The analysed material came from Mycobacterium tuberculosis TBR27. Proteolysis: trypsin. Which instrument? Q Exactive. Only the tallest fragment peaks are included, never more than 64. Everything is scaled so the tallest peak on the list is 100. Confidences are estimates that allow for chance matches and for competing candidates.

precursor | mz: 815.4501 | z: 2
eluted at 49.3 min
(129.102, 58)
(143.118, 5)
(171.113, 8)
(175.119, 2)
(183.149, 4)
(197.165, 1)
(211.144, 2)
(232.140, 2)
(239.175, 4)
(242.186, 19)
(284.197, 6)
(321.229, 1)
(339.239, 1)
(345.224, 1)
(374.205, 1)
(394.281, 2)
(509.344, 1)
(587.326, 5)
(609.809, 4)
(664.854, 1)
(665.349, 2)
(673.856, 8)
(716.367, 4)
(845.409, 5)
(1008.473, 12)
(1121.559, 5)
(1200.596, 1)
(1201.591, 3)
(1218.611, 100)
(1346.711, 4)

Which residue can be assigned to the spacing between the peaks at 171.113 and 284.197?
The difference is 113.084, which corresponds to leucine or isoleucine (L/I), residue mass 113.084.

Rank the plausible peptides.
GLLKPIYEENQLGR (99%)

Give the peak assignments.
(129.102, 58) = ?
(143.118, 5) = a2
(171.113, 8) = b2
(175.119, 2) = y1
(183.149, 4) = int(PI-CO)
(197.165, 1) = ?
(211.144, 2) = int(PI)
(232.140, 2) = y2
(239.175, 4) = ?
(242.186, 19) = int(LK)
(284.197, 6) = b3
(321.229, 1) = ?
(339.239, 1) = int(LKP)
(345.224, 1) = y3
(374.205, 1) = int(PIY)
(394.281, 2) = b4-H2O
(509.344, 1) = b5
(587.326, 5) = y5
(609.809, 4) = y10++
(664.854, 1) = y11-H2O++
(665.349, 2) = y11-NH3++
(673.856, 8) = y11++
(716.367, 4) = y6
(845.409, 5) = y7
(1008.473, 12) = y8
(1121.559, 5) = y9
(1200.596, 1) = y10-H2O
(1201.591, 3) = y10-NH3
(1218.611, 100) = y10
(1346.711, 4) = y11

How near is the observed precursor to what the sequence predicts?
The m/z should be 815.4516 in theory, so the error is -1.8 ppm.

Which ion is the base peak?
The ion observed at m/z 1218.611 is y10. It represents the last 10 residues (PIYEENQLGR), charge 1+.

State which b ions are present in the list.
b2, b3 and b5.

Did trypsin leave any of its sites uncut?
No missed sites.